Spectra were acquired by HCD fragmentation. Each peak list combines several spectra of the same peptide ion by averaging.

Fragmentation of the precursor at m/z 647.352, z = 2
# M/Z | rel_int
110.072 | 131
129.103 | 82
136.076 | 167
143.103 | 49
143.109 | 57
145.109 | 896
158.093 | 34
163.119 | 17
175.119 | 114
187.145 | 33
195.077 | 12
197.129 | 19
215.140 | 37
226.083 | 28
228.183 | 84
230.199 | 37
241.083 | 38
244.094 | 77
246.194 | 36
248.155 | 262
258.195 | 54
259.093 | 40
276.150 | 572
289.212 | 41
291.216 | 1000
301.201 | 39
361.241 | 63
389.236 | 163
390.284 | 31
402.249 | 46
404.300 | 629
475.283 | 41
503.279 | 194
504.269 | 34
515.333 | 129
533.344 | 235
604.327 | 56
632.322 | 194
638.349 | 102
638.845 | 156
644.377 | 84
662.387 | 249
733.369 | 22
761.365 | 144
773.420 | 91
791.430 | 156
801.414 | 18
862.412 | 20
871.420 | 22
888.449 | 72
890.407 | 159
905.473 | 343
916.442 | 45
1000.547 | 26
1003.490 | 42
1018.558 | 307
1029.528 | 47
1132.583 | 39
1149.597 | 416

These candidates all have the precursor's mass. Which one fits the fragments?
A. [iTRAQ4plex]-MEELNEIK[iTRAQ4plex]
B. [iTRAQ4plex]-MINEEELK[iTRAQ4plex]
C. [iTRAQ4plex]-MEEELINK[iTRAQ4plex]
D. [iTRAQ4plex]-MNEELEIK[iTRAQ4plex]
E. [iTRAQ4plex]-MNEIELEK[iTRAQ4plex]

Option B.

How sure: firm
Fragment ions:
291.216: y1+
145.109: tag ion
404.300: y2+
276.150: b1+
905.473: y6+
1018.558: y7+
248.155: a1+
662.387: y4+
533.344: y3+
632.322: b4+
503.279: b3+
389.236: b2+
890.407: b6+
791.430: y5+
638.845: precursor-NH3++
761.365: b5+
515.333: y3-H2O+
638.349: precursor-H2O++
773.420: y5-H2O+
644.377: y4-H2O+
244.094: int(NE)
888.449: y6-NH3+
361.241: a2+
604.327: a4+
1003.490: b7+
475.283: a3+
259.093: int(EE)
241.083: int(EE-H2O)
226.083: int(NE-H2O)
1000.547: y7-H2O+
733.369: a5+
862.412: a6+